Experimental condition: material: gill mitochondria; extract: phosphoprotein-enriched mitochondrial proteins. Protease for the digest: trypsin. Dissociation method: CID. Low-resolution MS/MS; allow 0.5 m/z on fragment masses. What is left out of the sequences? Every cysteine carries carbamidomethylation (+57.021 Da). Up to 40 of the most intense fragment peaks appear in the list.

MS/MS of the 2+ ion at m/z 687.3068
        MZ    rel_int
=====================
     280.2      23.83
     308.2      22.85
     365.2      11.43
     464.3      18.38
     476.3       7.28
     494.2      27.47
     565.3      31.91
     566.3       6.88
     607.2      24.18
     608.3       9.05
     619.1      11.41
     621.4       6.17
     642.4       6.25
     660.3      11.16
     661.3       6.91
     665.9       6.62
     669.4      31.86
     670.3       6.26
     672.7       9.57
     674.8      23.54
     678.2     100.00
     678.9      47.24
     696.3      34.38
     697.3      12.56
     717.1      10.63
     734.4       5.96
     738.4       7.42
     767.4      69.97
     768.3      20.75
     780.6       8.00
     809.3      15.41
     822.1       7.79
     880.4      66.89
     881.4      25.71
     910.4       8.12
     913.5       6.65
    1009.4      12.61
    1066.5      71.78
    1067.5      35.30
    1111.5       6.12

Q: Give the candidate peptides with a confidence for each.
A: CFGELAMTTESK (very strong)

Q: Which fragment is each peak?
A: 464.3: y4; 565.3: y5; 696.3: y6; 767.4: y7; 880.4: y8; 1009.4: y9; 1066.5: y10; 308.2: b2; 365.2: b3; 494.2: b4; 607.2: b5; 809.3: b7; 910.4: b8; 476.3: b4-H2O; 660.3: b6-H2O; 280.2: a2; 566.3: y5 M+1; 608.3: b5 M+1; 697.3: y6 M+1; 768.3: y7 M+1; 881.4: y8 M+1; 1067.5: y10 M+1

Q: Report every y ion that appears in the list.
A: y4, y5, y6, y7, y8, y9 and y10.

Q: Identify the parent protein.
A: Trifunctional enzyme subunit alpha, mitochondrial (CGI_10023439, K1QSX8), residues 1702 to 1713 (other genes whose proteins hold it: 2).

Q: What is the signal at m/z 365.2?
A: The ion observed at m/z 365.2 is b3. It represents the first 3 residues (CFG), charge 1+.